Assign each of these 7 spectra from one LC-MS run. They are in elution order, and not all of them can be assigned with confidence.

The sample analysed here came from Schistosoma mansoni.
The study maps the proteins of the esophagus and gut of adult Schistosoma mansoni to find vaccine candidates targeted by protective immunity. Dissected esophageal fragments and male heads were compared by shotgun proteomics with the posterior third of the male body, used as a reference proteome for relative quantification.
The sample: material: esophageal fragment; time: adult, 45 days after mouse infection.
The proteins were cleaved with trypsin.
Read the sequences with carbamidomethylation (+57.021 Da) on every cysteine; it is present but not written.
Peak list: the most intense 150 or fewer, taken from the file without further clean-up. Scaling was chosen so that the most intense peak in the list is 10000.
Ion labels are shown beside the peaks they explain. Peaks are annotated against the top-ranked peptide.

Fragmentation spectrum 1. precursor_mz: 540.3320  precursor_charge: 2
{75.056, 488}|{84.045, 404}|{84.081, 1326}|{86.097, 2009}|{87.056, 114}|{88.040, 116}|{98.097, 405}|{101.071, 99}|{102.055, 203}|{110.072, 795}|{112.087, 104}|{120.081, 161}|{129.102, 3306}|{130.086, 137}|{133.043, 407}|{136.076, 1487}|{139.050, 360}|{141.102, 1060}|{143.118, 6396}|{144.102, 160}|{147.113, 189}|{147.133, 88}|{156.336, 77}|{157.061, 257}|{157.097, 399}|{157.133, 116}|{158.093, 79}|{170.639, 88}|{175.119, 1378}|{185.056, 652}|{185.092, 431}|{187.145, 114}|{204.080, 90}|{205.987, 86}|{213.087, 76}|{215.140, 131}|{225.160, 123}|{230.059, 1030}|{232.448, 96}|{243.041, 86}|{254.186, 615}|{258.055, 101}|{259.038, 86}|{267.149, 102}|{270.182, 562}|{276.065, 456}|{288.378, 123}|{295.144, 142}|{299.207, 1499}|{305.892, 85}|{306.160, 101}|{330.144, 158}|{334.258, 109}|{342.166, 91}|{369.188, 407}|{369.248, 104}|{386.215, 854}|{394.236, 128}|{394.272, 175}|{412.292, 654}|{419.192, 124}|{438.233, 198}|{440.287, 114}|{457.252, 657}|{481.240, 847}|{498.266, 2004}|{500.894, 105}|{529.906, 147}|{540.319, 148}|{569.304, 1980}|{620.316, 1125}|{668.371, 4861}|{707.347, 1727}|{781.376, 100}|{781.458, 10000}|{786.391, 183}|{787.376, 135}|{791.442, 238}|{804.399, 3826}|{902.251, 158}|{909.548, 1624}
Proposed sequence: none found

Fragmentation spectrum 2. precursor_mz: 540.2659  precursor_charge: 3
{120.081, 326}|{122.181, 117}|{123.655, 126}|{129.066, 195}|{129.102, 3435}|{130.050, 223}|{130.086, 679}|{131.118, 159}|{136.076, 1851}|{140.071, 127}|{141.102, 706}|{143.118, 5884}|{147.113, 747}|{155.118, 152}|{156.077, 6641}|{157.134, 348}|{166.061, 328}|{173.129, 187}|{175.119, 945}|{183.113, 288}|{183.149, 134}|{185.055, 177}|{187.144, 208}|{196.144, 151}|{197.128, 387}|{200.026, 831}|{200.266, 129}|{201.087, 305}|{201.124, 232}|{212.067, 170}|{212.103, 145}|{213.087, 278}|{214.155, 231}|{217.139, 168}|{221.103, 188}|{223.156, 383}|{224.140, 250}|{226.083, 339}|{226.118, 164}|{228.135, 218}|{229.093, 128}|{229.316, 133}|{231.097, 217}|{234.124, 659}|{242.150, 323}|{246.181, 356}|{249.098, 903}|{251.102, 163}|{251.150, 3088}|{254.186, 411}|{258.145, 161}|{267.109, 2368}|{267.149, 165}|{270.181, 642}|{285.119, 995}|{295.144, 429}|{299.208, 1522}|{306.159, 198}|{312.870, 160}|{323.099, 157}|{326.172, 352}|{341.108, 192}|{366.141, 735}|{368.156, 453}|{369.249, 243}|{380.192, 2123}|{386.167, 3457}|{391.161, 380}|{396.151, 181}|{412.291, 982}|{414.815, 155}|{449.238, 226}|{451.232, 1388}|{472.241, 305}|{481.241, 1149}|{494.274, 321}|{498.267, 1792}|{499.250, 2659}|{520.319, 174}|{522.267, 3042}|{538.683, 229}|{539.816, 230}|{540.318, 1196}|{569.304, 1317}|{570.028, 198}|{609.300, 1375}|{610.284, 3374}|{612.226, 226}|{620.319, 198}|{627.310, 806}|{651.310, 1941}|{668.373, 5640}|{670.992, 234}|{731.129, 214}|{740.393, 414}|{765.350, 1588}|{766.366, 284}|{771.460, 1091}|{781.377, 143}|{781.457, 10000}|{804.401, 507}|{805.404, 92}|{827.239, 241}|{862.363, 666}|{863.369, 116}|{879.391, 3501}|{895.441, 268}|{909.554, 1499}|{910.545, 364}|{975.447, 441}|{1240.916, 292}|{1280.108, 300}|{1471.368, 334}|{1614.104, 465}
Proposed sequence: unknown

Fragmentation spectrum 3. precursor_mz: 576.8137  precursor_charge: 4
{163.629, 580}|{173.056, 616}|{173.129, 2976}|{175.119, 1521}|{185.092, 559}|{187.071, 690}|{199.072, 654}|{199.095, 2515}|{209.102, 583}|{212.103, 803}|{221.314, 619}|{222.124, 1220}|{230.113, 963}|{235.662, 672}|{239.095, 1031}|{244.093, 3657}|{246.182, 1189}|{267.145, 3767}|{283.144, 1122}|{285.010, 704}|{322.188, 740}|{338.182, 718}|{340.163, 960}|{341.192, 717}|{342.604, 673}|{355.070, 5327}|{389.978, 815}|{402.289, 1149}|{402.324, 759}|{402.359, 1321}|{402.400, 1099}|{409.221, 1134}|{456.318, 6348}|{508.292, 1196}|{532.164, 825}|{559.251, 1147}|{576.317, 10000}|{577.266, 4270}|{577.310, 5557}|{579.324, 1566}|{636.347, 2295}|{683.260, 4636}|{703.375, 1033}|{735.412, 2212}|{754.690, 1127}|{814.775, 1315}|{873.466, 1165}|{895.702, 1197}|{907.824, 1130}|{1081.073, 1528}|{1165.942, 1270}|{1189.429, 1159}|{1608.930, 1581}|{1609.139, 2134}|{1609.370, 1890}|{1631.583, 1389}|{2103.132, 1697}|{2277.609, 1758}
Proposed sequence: unknown

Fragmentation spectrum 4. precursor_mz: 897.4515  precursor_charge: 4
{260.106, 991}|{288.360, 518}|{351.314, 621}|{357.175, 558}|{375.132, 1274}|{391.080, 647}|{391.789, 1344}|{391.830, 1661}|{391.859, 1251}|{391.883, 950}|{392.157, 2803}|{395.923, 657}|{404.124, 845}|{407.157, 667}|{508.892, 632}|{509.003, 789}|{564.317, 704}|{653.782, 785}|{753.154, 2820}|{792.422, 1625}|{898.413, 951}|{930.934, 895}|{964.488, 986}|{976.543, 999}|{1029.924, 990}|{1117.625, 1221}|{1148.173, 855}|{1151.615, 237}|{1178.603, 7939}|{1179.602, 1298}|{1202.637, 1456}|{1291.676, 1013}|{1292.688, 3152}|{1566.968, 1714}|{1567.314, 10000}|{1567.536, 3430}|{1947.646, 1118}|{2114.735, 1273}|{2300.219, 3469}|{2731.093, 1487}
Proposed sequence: unassigned

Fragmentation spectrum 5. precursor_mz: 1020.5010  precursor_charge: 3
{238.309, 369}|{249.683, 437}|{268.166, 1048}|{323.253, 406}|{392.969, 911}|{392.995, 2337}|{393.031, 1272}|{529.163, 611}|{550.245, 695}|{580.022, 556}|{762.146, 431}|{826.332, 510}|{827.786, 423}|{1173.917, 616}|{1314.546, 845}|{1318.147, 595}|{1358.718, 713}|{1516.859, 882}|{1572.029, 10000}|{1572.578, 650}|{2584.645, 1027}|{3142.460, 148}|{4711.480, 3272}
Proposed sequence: not identified

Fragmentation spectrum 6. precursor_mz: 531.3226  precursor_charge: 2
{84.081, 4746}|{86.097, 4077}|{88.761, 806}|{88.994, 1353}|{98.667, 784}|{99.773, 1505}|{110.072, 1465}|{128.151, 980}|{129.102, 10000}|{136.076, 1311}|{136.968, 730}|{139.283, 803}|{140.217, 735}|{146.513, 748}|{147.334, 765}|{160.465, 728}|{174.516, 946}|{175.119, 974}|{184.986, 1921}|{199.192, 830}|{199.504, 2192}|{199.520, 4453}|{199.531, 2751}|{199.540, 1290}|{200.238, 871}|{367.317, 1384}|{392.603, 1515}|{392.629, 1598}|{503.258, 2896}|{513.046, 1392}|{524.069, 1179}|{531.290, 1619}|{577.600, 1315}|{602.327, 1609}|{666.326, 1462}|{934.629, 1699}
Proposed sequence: not identified

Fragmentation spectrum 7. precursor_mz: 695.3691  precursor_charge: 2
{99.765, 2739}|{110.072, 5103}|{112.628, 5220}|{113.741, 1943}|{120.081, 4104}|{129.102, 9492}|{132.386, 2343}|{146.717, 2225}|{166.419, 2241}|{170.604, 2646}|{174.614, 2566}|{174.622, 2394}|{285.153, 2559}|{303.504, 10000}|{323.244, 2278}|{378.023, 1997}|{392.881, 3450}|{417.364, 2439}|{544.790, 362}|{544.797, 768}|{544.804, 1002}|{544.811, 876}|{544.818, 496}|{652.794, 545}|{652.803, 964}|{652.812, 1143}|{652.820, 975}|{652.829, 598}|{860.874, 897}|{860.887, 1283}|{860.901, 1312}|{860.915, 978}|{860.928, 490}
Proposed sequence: unknown